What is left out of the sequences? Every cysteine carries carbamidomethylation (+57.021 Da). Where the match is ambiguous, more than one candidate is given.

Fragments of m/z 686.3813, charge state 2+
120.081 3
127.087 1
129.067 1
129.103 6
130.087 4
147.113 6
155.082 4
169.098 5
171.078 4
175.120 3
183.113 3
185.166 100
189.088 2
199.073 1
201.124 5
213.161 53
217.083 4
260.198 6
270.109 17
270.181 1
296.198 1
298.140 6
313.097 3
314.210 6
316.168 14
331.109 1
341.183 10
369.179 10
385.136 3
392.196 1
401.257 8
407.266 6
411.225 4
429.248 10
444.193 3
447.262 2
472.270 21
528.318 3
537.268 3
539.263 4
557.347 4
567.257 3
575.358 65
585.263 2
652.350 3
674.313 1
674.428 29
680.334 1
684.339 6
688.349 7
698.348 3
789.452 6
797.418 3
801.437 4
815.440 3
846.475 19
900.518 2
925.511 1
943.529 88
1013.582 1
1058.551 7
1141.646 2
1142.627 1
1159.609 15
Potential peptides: {"IVTDPGDVPAFLK": 0.99}
Modifications: none
Elemental formula: C64H102N14O19
Calculated monoisotopic mass: 1370.7446 Da
Matched intensity: 84%
Source protein: Solute carrier family 2, facilitated glucose transporter member 12 (SLC2A12, Q8TD20)
Position in protein: 449-461
Species: Homo sapiens
Observed mass: 1370.748 Da
Order not fixed by the main ion series: I1-V2, P9-A10
Fragment annotation:
120.081 3 imm. F
127.087 1 internal-PG-CO
129.067 1 unassigned
129.103 6 y1-H2O
130.087 4 y1-NH3
147.113 6 y1
155.082 4 internal-PG
169.098 5 internal-PA
171.078 4 unassigned
175.120 3 unassigned
183.113 3 internal-VT-H2O
185.166 100 a2
189.088 2 internal-TD-CO
199.073 1 internal-TD-H2O
201.124 5 internal-VT
213.161 53 b2
217.083 4 internal-TD
260.198 6 y2
270.109 17 internal-DPG
270.181 1 unassigned
296.198 1 b3-H2O
298.140 6 unassigned
313.097 3 unassigned
314.210 6 b3
316.168 14 internal-PAF
331.109 1 unassigned
341.183 10 unassigned
369.179 10 internal-PGDV
385.136 3 internal-DPGD
392.196 1 unassigned
401.257 8 unassigned
407.266 6 y3
411.225 4 b4-H2O
429.248 10 unassigned
444.193 3 unassigned
447.262 2 unassigned
472.270 21 y9²⁺
528.318 3 unassigned
537.268 3 internal-PGDVPA
539.263 4 unassigned
557.347 4 unassigned
567.257 3 unassigned
575.358 65 y5
585.263 2 unassigned
652.350 3 unassigned
674.313 1 unassigned
674.428 29 y6
680.334 1 b7-H2O
684.339 6 unassigned
688.349 7 unassigned
698.348 3 b7
789.452 6 y7
797.418 3 b8
801.437 4 unassigned
815.440 3 unassigned
846.475 19 y8
900.518 2 unassigned
925.511 1 y9-H2O
943.529 88 y9
1013.582 1 unassigned
1058.551 7 y10
1141.646 2 unassigned
1142.627 1 unassigned
1159.609 15 y11

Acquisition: Sample species: Homo sapiens. Peptides were fragmented with HCD.